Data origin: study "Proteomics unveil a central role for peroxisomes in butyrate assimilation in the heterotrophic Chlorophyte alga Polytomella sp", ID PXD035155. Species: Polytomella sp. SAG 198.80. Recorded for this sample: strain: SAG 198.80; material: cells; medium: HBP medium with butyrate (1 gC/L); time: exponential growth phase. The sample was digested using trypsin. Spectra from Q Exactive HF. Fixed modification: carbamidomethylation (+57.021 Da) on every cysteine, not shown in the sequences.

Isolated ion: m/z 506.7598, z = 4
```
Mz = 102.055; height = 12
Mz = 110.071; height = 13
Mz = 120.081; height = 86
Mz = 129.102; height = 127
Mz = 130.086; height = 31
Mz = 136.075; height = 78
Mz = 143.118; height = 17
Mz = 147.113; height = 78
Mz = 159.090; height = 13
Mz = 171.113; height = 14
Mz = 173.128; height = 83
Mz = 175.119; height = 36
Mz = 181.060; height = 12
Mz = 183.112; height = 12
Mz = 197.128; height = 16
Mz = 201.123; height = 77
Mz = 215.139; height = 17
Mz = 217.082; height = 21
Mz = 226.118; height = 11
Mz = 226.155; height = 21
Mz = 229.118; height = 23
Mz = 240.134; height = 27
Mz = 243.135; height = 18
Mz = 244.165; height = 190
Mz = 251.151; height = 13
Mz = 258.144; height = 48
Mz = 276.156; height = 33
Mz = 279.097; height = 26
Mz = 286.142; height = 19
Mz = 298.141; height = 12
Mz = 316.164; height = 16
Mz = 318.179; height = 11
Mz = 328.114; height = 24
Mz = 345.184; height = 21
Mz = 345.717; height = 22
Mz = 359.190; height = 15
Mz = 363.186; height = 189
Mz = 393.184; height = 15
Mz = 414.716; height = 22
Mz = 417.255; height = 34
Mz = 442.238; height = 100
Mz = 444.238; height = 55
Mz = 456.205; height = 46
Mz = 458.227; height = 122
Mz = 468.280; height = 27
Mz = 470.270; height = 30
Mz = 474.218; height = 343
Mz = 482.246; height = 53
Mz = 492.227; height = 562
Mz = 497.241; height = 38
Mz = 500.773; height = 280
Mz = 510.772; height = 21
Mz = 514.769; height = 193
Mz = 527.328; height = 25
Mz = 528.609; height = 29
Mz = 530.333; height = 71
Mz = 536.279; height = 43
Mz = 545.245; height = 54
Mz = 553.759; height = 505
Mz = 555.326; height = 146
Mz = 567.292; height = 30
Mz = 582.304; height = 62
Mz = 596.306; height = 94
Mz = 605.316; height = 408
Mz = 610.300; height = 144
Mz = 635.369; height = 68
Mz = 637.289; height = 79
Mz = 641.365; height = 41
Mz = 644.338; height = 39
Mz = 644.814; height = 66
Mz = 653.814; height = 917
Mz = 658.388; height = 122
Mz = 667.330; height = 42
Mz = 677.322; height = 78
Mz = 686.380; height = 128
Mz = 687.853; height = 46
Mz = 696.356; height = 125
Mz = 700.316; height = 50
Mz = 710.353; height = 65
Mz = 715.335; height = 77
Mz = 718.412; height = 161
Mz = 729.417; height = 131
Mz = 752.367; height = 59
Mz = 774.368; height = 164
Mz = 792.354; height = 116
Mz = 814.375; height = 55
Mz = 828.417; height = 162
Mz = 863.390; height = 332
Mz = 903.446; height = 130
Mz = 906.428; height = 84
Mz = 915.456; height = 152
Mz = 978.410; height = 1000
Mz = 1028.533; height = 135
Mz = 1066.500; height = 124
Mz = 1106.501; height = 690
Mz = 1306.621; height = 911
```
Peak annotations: y1 = 147.11, y2 = 276.16, y3 = 363.19, y4 = 492.23, y5 = 605.32, b2 = 201.12, b4 = 444.24, b5^2+ = 258.14, b8 = 915.46, b8^2+ = 458.23, b9 = 1028.53, b9^2+ = 514.77, b10^2+ = 596.31, b11 = 1306.62, b11^2+ = 653.81, b12^2+ = 710.35, y1-18 = 129.10, y1-17 = 130.09, y4-18 = 474.22, y15-18^2+ = 903.45, b2-18 = 183.11, b11-18^2+ = 644.81, a2 = 173.13, int EI-28 = 215.14, int ES = 217.08, int DL = 229.12, int EI = 243.14, int YD = 279.10, imm E = 102.06, imm Y = 136.08
Proposed sequence: SLKDADREIYDLIESEK (very strong)
Molecular formula: C87H142N22O33; Neutral mass: 2023.010 Da; Order not fixed by the main ion series: S1-L2, K3-D4, D6-E8